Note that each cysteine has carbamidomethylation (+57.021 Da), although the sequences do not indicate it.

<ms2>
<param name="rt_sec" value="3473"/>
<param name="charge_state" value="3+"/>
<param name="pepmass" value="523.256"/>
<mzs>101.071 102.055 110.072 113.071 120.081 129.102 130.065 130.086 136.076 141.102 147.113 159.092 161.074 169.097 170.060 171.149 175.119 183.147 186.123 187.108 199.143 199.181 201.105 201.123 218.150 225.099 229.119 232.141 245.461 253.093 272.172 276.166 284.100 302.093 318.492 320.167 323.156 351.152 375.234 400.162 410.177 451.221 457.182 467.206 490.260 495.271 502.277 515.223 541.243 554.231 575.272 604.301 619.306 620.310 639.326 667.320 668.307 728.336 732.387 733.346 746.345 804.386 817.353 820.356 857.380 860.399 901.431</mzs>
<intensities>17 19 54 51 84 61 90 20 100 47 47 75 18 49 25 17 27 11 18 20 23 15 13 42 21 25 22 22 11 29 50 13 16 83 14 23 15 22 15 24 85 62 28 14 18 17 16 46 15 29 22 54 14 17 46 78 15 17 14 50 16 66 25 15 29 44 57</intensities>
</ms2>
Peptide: DHFGPIPAENDVTR
Confidence: 0.99
Mods: none | Calculated mass: 1566.7427 Da | Intensity explained: 34% | Bonds covered: 12 of 13 | Neutral mass: 1566.746 Da | Order not fixed by the main ion series: D1-H2
What each peak is: 175.119 -> y1 | 276.166 -> y2 | 375.234 -> y3 | 490.260 -> y4 | 604.301 -> y5 | 733.346 -> y6 | 804.386 -> y7 | 901.431 -> y8 | 451.221 -> y8^2+ | 253.093 -> b2 | 400.162 -> b3 | 457.182 -> b4 | 554.231 -> b5 | 667.320 -> b6 | 225.099 -> a2 | 639.326 -> a6 | 102.055 -> Imm-E | 110.072 -> Imm-H | 120.081 -> Imm-F

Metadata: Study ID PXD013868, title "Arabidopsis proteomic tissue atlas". Sample: Arabidopsis thaliana. The sample: strain: Columbia-0; genotype: wild type. Proteins were subjected to digestion with trypsin. The mass spectrometer used was Q Exactive HF, with HCD as the fragmentation method.